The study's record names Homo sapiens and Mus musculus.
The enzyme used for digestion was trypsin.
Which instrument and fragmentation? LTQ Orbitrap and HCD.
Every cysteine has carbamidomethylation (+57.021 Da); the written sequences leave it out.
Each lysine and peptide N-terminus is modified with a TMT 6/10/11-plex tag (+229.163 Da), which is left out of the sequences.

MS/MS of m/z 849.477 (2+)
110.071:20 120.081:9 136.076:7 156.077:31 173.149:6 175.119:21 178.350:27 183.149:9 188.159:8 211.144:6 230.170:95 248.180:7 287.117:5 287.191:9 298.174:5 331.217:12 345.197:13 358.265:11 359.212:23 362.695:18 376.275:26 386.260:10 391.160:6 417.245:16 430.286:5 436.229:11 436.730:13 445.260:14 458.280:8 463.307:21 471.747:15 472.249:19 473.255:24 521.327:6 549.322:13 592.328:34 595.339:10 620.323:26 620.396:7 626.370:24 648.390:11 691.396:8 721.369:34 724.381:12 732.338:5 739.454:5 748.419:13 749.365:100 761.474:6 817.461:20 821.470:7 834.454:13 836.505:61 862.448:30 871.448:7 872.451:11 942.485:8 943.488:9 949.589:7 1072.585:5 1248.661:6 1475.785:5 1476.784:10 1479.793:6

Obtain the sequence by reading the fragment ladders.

Converting the precursor at m/z 849.477 (2+) to neutral mass gives 1696.939 Da.

From a start of water plus a proton (19.018), the y ions read from the C-terminal end:
y1 376.275: +357.257 = K(+229.16)
y2 463.307: +87.032 = S
y3 626.370: +163.063 = Y
y4 739.454: +113.084 = L/I
y5 836.505: +97.051 = P
y6 949.589: +113.084 = L/I
Remaining mass between the last y ion and MH+: 748.36 = an unassigned stretch

From a start of one proton (1.007), the b ions read from the N-terminal end:
b1 359.212: +358.205 = E with the terminal +229.16
b2 473.255: +114.043 = N
b3 620.323: +147.068 = F
b4 749.365: +129.042 = E
b5 862.448: +113.083 = L/I
b7 1072.585: +210.137 = perhaps L/I + P (order unknown)
What remains between the final b ion and the whole peptide (MH+, less water)? 607.35 = an unassigned stretch

ENFEIPIYSK, calculated mass 1696.944 Da, is the peptide that was matched. Note that the steps do not separate L from I.

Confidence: high, 99%
Assignments: 120.081: F immonium | 136.076: Y immonium | 183.149: internal-IP-CO | 211.144: internal-IP | 230.170: tag ion | 331.217: a1 | 358.265: y1-H2O | 359.212: b1 | 376.275: y1 | 391.160: internal-NFE | 445.260: a2 | 463.307: y2 | 473.255: b2 | 592.328: a3 | 620.323: b3 | 626.370: y3 | 721.369: a4 | 732.338: b4-NH3 | 739.454: y4 | 749.365: b4 | 834.454: a5 | 836.505: y5 | 862.448: b5 | 949.589: y6 | 1072.585: b7